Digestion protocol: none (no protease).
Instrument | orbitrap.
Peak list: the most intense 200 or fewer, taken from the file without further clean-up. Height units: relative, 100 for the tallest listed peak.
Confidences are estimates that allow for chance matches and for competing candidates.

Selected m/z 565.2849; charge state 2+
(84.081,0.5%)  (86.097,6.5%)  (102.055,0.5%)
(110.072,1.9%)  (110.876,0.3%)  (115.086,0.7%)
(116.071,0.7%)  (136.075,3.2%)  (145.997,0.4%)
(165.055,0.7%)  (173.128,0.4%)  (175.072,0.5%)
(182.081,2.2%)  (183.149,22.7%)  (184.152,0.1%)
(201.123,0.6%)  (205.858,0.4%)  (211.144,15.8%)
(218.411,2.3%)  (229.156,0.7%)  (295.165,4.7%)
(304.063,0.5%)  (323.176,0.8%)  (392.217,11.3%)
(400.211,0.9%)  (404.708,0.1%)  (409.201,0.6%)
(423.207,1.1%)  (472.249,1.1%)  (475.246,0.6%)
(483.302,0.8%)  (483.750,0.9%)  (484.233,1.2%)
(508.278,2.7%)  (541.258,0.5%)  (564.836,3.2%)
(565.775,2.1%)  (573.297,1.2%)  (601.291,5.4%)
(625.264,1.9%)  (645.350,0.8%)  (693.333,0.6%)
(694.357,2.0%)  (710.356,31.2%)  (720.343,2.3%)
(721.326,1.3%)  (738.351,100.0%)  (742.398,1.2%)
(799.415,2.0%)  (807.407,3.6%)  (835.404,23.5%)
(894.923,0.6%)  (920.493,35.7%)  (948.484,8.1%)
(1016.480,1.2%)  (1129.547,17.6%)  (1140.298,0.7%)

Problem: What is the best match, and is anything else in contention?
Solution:
#1 LSDREHPLY (prob. 99%)

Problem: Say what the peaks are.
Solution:
| m/z | ion |
|---|---|
| 182.081 | y1+ |
| 295.165 | y2+ |
| 392.217 | y3+ |
| 1016.480 | y8+ |
| 201.123 | b2+ |
| 472.249 | b4+ |
| 601.291 | b5+ |
| 738.351 | b6+ |
| 835.404 | b7+ |
| 948.484 | b8+ |
| 720.343 | b6-H2O+ |
| 721.326 | b6-NH3+ |
| 409.201 | b7-H2O++ |
| 173.128 | a2+ |
| 573.297 | a5+ |
| 710.356 | a6+ |
| 807.407 | a7+ |
| 920.493 | a8+ |
| 183.149 | internal PL-CO |
| 211.144 | internal PL |
| 423.207 | internal REH |
| 86.097 | imm. L/I |
| 102.055 | imm. E |
| 110.072 | imm. H |
| 136.075 | imm. Y |
| 184.152 | internal PL-CO isotope |

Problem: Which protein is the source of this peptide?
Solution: Ras association domain-containing protein 3 (RASSF3, Q86WH2), residues 158 to 166.

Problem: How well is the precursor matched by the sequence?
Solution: Against the calculated m/z of 565.2855, the error is -1.0 ppm.

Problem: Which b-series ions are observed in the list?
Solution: b2, b4, b5, b6, b7 and b8.